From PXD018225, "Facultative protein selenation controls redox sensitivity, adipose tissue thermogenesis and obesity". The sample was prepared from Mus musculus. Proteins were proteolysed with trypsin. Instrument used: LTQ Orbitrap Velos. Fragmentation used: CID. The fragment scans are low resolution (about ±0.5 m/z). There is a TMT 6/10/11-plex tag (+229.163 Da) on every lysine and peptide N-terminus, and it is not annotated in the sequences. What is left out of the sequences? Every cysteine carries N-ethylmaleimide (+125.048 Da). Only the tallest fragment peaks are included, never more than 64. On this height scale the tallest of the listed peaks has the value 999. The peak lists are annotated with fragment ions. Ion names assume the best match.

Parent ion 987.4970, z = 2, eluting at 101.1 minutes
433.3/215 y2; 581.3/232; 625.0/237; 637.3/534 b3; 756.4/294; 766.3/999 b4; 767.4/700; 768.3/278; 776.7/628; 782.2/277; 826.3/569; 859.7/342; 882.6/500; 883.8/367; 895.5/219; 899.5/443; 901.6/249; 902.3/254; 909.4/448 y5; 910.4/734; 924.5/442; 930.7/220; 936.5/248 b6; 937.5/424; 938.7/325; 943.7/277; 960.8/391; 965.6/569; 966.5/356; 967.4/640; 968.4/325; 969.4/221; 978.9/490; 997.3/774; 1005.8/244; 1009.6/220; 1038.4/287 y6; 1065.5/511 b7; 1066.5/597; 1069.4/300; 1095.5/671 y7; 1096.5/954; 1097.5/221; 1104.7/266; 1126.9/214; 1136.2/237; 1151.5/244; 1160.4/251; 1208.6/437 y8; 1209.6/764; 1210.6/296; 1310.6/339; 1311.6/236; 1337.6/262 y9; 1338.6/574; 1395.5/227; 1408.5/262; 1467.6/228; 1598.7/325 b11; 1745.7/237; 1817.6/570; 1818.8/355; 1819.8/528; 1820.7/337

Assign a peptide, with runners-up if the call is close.
FMEELGECTFGK
How sure: very high

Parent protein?
Inactive tyrosine-protein kinase transmembrane receptor ROR1 (Ror1, Q9Z139), residues 475 to 486.

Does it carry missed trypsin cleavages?
Zero.

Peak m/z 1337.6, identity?
Identity of m/z 1337.6: y9 - the last 9 residues (ELGECTFGK), charge 1+.